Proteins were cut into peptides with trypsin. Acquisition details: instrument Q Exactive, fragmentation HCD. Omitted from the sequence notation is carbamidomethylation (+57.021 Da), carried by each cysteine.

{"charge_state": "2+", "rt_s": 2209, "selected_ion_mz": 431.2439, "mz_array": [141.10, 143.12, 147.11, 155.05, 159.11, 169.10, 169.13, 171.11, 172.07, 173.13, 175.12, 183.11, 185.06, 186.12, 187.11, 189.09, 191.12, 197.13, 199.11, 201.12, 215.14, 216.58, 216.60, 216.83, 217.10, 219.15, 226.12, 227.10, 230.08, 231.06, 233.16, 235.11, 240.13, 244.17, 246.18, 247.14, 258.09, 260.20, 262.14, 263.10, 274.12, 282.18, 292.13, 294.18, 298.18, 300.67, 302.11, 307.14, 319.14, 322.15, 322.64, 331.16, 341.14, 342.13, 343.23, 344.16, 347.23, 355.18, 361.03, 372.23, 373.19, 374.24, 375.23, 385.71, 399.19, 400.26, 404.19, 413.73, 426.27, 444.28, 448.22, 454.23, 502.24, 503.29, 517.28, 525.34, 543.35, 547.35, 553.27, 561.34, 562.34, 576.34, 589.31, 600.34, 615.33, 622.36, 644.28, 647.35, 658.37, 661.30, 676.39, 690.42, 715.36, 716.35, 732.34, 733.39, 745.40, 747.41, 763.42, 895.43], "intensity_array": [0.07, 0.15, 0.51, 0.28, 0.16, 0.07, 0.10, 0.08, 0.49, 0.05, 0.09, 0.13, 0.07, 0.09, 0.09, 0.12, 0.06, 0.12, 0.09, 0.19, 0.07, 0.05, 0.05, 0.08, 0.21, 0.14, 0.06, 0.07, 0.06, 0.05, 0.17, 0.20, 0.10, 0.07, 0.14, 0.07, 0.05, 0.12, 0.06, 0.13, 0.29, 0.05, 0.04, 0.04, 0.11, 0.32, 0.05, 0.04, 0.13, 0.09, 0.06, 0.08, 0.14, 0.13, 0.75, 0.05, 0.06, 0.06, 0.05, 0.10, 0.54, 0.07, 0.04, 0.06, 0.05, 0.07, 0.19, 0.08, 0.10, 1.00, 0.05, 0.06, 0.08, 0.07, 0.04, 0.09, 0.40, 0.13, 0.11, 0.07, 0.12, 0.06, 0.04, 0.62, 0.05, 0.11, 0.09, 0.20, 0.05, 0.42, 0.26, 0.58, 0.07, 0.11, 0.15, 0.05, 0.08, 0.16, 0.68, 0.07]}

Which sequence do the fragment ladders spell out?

The precursor's neutral mass is 860.473 Da, given m/z 431.2439 and charge 2+.

y ions in order from the C-terminus, measured from water plus a proton (19.018):
y1 147.11: +128.09 = K
y2 246.18: +99.07 = V
y3 343.23: +97.05 = P
y4 444.28: +101.05 = T
y5 543.35: +99.07 = V
y6 690.42: +147.07 = F
Beyond the last y ion, up to the whole peptide (MH+): 171.06 = possibly G + N (order not shown)

b ladder from the N-terminus, baseline proton = 1.007:
b2 172.07: +171.06 = possibly G + N (order not shown)
b3 319.14: +147.07 = F

Sequence with mass gaps: {171.06}FVTPVK.

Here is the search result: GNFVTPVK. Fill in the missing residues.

The gap of 171.06 is GN, calculated 171.064.
Its calculated mass is 860.476 Da, and the precursor gives 860.473.

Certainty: secure
Explained peaks:
147.11	y1
155.05	b2-NH3
172.07	b2
246.18	y2
298.18	int. VTP
302.11	b3-NH3
319.14	b3
343.23	y3
426.27	y4-H2O
444.28	y4
525.34	y5-H2O
543.35	y5
690.42	y6